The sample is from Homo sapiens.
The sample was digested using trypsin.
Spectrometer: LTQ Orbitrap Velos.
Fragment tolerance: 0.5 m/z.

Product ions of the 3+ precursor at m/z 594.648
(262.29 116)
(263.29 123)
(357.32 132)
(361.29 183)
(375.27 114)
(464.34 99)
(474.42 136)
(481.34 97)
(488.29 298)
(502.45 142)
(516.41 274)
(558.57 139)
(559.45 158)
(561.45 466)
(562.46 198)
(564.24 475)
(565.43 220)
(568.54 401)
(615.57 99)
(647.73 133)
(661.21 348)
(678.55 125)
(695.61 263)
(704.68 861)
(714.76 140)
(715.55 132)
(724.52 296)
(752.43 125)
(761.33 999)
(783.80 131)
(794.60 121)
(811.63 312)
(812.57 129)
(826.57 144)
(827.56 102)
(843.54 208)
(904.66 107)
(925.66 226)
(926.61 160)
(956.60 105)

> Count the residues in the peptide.
Residues: 17.

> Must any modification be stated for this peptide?
Yes. Modification entry: carbamidomethylation on C1.

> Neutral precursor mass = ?
1780.922 Da, from (m/z − 1.00728) × 3.

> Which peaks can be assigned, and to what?
y5 488.29 | y8 +QQV 843.54 | y9 +I 956.60 | y13 2+ 661.21 | y16 2+ +TLS 811.63 | b2 +C[+57.0215]T 262.29 | b8 826.57 | y4 or b3 375.27 | y14 2+ or b13 2+ 704.68 | y15 2+ or b14 2+ 761.33

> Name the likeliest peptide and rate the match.
1. C[+57.0215]TLSGGHLIQQVINGGK - confident, 99%

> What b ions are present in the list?
b2 and b8.

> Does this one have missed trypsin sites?
It has none.

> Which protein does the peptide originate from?
F-box/LRR-repeat protein 18 (FBXL18, Q96ME1), residues 324 to 340.

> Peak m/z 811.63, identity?
Ion: y16 2+. m/z: 811.63. Corresponds to the last 16 residues (TLSGGHLIQQVINGGK), charge 2+.